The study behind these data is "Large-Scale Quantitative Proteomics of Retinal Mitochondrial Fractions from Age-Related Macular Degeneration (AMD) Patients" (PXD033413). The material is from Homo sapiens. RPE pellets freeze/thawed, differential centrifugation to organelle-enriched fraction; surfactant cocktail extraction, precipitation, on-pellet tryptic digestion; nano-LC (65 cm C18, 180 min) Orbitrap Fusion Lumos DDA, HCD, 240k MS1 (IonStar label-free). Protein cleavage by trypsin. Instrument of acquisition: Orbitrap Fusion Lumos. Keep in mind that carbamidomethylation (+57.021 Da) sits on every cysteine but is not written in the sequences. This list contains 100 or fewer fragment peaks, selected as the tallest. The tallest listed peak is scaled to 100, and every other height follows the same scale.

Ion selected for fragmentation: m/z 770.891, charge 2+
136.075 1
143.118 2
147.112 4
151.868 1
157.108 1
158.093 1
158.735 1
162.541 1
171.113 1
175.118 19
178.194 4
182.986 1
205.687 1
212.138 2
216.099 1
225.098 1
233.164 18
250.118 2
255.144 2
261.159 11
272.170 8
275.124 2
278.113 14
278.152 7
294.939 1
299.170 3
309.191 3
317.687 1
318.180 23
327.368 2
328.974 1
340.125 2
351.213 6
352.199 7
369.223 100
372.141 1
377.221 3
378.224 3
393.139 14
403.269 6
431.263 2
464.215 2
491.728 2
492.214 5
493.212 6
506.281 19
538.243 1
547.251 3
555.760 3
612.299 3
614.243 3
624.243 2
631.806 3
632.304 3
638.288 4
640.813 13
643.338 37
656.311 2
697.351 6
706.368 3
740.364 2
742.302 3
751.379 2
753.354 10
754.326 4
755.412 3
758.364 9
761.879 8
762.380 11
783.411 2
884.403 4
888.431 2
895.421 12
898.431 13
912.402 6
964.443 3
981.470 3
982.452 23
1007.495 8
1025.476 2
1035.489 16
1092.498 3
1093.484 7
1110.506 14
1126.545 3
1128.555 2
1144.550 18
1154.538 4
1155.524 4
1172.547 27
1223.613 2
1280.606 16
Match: FLGLQSHDHHPPR - almost certain
Modified residues: none; Formula: C69H101N23O18; Theoretical neutral mass: 1539.7695 Da; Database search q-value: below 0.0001; Protein: Bestrophin-1 (BEST1, O76090); Residues: 393-405; Measured neutral mass: 1539.767 Da; Residues the ladder does not order: none
Peak labels: 369.223 y3; 643.338 y5; 1172.547 b10; 982.452 y8; 318.180 b3; 506.281 y4; 175.118 y1; 1144.550 a10; 233.164 a2; 1280.606 y11; 1035.489 b9; 1110.506 y9; 898.431 b8; 640.813 y11^2; 895.421 y7; 261.159 b2; 762.380 precursor-NH3^2; 758.364 y6; 272.170 y2; 761.879 precursor-H2O^2; 1007.495 a9; 1093.484 y9-NH3; 352.199 y3-NH3; 403.269 a4; 697.351 y12^2; 351.213 y3-H2O; 1154.538 b10-H2O; 1155.524 b10-NH3; 964.443 y8-H2O; 547.251 y9-NH3^2; 1092.498 y9-H2O; 299.170 int GLQ; 755.412 a7; 632.304 y11-NH3^2; 555.760 y9^2; 612.299 y10^2; 631.806 y11-H2O^2; 1223.613 y10; 783.411 b7; 491.728 y8^2; 431.263 b4; 143.118 int LG-CO; 740.364 y6-H2O; 275.124 int HH; 255.144 y2-NH3; 340.125 int SHD; 157.108 y1-H2O; 158.093 y1-NH3; 171.113 int LG; 225.098 int SH